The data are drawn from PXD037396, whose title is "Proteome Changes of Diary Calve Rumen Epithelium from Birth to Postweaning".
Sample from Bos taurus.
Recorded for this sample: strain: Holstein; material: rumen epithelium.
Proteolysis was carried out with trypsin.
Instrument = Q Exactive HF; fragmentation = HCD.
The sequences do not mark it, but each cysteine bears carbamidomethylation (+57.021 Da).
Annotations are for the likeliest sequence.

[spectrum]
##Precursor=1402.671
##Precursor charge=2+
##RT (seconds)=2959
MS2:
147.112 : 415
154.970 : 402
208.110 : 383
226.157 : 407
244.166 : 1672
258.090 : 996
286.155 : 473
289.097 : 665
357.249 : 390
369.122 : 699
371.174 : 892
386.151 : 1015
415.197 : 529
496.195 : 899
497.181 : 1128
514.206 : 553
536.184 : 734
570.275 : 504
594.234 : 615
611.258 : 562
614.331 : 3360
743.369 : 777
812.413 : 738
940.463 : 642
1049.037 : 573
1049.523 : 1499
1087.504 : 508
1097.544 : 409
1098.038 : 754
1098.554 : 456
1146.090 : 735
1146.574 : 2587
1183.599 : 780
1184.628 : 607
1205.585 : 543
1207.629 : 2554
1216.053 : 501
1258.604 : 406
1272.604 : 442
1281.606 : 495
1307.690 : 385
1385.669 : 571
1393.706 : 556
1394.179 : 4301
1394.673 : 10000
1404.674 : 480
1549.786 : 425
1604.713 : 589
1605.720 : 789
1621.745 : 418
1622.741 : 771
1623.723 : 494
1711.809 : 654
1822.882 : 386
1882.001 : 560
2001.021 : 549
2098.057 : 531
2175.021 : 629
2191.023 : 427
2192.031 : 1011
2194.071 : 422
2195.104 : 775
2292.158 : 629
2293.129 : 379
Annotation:
147.11  y1 +K
812.41  y8
940.46  y9 +Q
1207.63  y12 +PAV
286.16  b2 +VW
415.20  b3 +E
Match: VWEYSSTIQSSDDVPAVQGSSSFSLK
Probability correct: 0.60
Other possibilities: none in contention
Observed mass: 2803.327 Da